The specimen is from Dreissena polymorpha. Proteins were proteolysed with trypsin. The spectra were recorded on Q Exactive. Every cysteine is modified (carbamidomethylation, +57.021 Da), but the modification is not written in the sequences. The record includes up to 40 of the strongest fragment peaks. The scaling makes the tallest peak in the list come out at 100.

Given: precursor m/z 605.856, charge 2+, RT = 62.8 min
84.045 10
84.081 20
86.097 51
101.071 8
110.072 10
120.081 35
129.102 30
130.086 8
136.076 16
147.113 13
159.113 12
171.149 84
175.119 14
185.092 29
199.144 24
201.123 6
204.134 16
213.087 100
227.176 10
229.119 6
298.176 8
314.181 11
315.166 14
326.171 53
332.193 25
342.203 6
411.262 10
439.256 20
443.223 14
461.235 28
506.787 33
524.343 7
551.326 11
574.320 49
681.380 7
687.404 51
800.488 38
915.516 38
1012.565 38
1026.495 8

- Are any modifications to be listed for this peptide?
  None to report.

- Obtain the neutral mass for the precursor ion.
  Mass (neutral) 1209.697 Da, computed as (m/z − 1.00728) × 2.

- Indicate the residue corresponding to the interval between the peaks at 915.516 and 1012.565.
  For a gap of 97.049, the match is proline (P), with residue mass 97.053.

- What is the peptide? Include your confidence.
    VVPDILLEQGK (prob. 99%)

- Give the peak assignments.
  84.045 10 immonium E-H2O
84.081 20 immonium K-NH3
86.097 51 immonium L/I
101.071 8 immonium Q
110.072 10 unknown
120.081 35 unknown
129.102 30 y1-H2O
130.086 8 y1-NH3
136.076 16 unknown
147.113 13 y1
159.113 12 unknown
171.149 84 a2
175.119 14 unknown
185.092 29 internal-PD-CO
199.144 24 b2
201.123 6 internal-DI-CO
204.134 16 y2
213.087 100 internal-PD
227.176 10 internal-IL
229.119 6 internal-DI
298.176 8 unknown
314.181 11 y3-H2O
315.166 14 y3-NH3
326.171 53 internal-PDI
332.193 25 y3
342.203 6 internal-DIL
411.262 10 unknown
439.256 20 internal-PDIL
443.223 14 y4-H2O
461.235 28 y4
506.787 33 y9 2+
524.343 7 unknown
551.326 11 unknown
574.320 49 y5
681.380 7 internal-PDILLE
687.404 51 y6
800.488 38 y7
915.516 38 y8
1012.565 38 y9
1026.495 8 unknown

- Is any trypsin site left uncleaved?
  None.

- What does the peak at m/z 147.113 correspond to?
  It is y1 at m/z 147.113: the last residue (K), charge 1+.

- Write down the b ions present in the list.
  b2.